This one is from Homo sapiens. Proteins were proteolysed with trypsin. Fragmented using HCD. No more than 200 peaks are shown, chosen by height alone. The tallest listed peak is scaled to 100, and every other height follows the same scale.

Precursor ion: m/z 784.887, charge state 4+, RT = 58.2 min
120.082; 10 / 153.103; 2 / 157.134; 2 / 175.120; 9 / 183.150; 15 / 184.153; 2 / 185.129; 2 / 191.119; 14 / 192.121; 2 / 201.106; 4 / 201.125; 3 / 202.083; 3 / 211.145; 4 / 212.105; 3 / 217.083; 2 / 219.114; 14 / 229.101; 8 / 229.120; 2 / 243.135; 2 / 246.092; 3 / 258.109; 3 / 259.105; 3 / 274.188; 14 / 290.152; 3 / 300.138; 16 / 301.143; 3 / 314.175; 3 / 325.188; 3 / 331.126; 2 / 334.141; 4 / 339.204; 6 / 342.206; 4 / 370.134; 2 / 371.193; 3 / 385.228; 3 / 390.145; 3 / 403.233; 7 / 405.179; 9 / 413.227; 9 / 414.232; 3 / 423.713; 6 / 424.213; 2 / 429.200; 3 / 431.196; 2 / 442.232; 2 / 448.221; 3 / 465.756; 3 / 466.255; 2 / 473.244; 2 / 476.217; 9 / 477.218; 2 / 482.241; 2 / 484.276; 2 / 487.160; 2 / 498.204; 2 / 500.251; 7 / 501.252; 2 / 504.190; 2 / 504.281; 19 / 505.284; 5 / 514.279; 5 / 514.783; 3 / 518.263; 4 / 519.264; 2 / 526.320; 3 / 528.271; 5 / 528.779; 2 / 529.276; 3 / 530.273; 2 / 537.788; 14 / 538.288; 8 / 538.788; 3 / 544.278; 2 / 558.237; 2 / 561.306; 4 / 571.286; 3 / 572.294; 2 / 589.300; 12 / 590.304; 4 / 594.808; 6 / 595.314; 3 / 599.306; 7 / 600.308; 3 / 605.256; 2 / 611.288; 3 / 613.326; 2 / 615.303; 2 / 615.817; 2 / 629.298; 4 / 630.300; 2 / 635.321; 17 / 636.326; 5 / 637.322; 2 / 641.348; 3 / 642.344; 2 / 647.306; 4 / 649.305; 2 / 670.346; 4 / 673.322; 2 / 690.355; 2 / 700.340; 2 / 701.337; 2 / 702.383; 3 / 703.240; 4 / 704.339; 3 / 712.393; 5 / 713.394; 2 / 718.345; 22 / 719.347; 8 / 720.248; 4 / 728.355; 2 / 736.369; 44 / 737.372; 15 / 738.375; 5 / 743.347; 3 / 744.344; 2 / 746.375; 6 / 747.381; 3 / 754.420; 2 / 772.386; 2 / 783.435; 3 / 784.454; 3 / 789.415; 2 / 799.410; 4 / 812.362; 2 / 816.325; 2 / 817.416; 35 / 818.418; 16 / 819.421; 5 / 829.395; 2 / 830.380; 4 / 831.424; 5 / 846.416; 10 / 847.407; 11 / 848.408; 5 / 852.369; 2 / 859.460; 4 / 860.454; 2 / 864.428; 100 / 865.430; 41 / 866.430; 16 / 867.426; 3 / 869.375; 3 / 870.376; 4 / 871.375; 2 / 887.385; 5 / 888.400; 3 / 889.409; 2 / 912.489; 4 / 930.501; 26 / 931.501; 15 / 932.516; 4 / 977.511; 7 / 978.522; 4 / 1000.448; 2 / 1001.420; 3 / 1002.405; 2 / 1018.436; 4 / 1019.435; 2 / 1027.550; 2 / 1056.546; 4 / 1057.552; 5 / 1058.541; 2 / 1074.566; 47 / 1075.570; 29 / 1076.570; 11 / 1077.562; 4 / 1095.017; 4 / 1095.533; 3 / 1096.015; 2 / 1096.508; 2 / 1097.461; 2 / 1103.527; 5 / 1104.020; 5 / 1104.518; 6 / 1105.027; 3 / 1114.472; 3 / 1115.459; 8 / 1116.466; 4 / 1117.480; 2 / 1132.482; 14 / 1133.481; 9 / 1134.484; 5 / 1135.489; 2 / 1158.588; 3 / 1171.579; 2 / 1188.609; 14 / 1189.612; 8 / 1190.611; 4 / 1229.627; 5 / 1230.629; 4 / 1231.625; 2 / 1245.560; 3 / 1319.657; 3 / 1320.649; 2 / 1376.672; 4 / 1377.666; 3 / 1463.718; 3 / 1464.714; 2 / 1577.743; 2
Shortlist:
1. AFADALEVIPMALSENSGMNPIQTMTEVR at M+1 (fairly high, 90%)
Modified residues: none
Formula: C134H219N35O45S3
Protein's organism: Homo sapiens
Order taken from the database: A1-F2, L13-E15
Fragment annotation: Imm-F at 120.08 | internal AL-CO at 157.13 | y1 at 175.12 | internal IP-CO at 183.15 | internal IP-CO M+1 at 184.15 | internal AL at 185.13 | a2 at 191.12 | a2 M+1 at 192.12 | b2-H2O at 201.11 | internal LS at 201.13 | internal NS at 202.08 | internal IP at 211.15 | internal NP at 212.11 | internal SE at 217.08 | b2 at 219.11 | internal PM at 229.10 | internal EV at 229.12 | internal LE at 243.14 | internal MN at 246.09 | internal ADA at 258.11 | internal NSG at 259.11 | y2 at 274.19 | b3 at 290.15 | internal PMA at 300.14 | internal PMA M+1 at 301.14 | internal ALE at 314.18 | internal NPI at 325.19 | internal SEN at 331.13 | internal FAD at 334.14 | internal PIQ at 339.20 | internal LEV at 342.21 | internal ADAL at 371.19 | internal NSGM at 390.15 | y3 at 403.23 | b4 at 405.18 | internal IPMA at 413.23 | internal IPMA M+1 at 414.23 | y7-H2O^2 at 423.71 | y7-H2O^2 M+1 at 424.21 | internal DALE at 429.20 | a5 at 448.22 | b5 at 476.22 | b5 M+1 at 477.22 | y4 at 504.28 | y4 M+1 at 505.28 | y9-H2O^2 at 528.78 | y9-H2O^2 M+1 at 529.28 | y9^2 at 537.79 | y9^2 M+1 at 538.29 | y9^2 M+2 at 538.79 | a6 at 561.31 | b6-H2O at 571.29 | b6-H2O M+1 at 572.29 | b6 at 589.30 | b6 M+1 at 590.30 | y10^2 at 594.81 | y10^2 M+1 at 595.31 | internal PMALSE at 629.30 | internal PMALSE M+1 at 630.30 | y5 at 635.32 | y5 M+1 at 636.33 | b7-H2O at 700.34 | b7-H2O M+1 at 701.34 | b7 at 718.35 | b7 M+1 at 719.35 | y6 at 736.37 | y6 M+1 at 737.37 | y6 M+2 at 738.38 | a8 at 789.42 | b8-H2O at 799.41 | b8 at 817.42 | b8 M+1 at 818.42 | b8 M+2 at 819.42 | y7-H2O at 846.42 | y7-NH3 at 847.41 | y7-NH3 M+1 at 848.41 | y7 at 864.43 | y7 M+1 at 865.43 | y7 M+2 at 866.43 | b9-H2O at 912.49 | b9 at 930.50 | b9 M+1 at 931.50 | y8 at 977.51 | y8 M+1 at 978.52 | b10 at 1027.55 | y9 at 1074.57 | y9 M+1 at 1075.57 | y9 M+2 at 1076.57 | y20-NH3^2 at 1095.02 | y20^2 at 1103.53 | y20^2 M+1 at 1104.02 | y20^2 M+2 at 1104.52 | y20^2 M+3 at 1105.03 | b11 at 1158.59 | y10-NH3 at 1171.58 | y10 at 1188.61 | y10 M+1 at 1189.61 | y10 M+2 at 1190.61 | b12 at 1229.63 | b12 M+1 at 1230.63 | b12 M+2 at 1231.63 | y11 at 1319.66 | y11 M+1 at 1320.65 | y12 at 1376.67 | y12 M+1 at 1377.67 | y13 at 1463.72 | y13 M+1 at 1464.71 | y14 at 1577.74